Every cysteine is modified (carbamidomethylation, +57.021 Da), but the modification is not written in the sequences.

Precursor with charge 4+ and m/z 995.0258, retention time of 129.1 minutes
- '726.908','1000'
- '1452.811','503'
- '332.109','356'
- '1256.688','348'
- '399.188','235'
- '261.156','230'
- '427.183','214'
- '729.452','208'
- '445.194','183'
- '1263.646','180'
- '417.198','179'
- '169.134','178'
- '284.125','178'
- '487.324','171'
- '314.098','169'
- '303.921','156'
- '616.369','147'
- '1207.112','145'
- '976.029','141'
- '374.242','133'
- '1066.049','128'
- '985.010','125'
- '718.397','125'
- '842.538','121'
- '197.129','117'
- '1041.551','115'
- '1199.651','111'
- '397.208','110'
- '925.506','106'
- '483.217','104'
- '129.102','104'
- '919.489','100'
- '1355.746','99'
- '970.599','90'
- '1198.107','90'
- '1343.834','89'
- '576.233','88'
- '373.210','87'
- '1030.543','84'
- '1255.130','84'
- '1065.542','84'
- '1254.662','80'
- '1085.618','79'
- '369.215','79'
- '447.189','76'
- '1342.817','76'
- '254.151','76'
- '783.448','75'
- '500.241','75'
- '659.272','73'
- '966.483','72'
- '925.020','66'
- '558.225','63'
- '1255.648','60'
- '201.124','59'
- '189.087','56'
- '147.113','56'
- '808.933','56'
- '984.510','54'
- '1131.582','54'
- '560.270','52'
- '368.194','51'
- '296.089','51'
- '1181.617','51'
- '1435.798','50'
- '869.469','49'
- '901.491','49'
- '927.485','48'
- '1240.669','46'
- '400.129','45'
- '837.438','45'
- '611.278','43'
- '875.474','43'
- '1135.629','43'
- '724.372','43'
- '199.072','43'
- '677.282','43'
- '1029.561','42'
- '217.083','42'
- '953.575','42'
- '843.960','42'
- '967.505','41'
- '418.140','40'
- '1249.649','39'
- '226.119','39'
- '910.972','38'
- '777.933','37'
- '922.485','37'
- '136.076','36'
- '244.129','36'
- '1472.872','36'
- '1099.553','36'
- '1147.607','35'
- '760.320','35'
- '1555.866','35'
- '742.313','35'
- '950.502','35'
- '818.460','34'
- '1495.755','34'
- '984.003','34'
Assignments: y1 +K (147.11); y2 +N (261.16); y3 +L (374.24); y4 +L (487.32); y5 +E (616.37); y6 +L (729.45); y7 +L (842.54); y8 +Q (970.60); y9 +D (1085.62); y11 +GN (1256.69); y12 +V (1355.75); y13 +P (1452.81); y13 2+ (726.91); y14 2+ +I (783.45); b2 +ES (217.08); b3 +D (332.11); b4 +I (445.19); b5 +M (576.23); b6 +T (677.28); y1-H2O (129.10); y2-NH3 (244.13); y8-NH3 (953.58); y13-NH3 2+ (718.40); b2-H2O (199.07); b3-H2O (314.10); b4-H2O (427.18); b5-H2O (558.23); b6-H2O (659.27); b7-H2O (760.32); b22-NH3 2+ (1198.11); b28-NH3 2+ (1495.76); a2 (189.09); a4 (417.20); internal PV-CO (169.13); internal PV (197.13); internal PVG (254.15); internal PAD (284.13); internal PVGN (368.19); internal PADI (397.21); internal SDIM (447.19); internal PVGND (483.22); internal PVGNDQ (611.28); Y immonium (136.08)
Sequences that fit:
* ESDIMTTNGVIHVVDKLLYPADIPVGNDQLLELLNK - almost certain
Calculated monoisotopic mass: 3976.0867 Da
Precursor error: -3.2 ppm
Backbone bonds with an ion: 18 of 35
From protein: Periostin (Postn, Q62009)
Location: 613-648
Neutral mass: 3976.074 Da

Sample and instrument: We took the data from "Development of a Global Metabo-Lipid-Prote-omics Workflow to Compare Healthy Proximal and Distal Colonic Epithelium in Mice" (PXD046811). Source organism: Mus musculus. Sample conditions: genotype: wild type; health: healthy. enzyme=trypsin. Fragmentation by HCD; spectra measured on Q Exactive HF-X.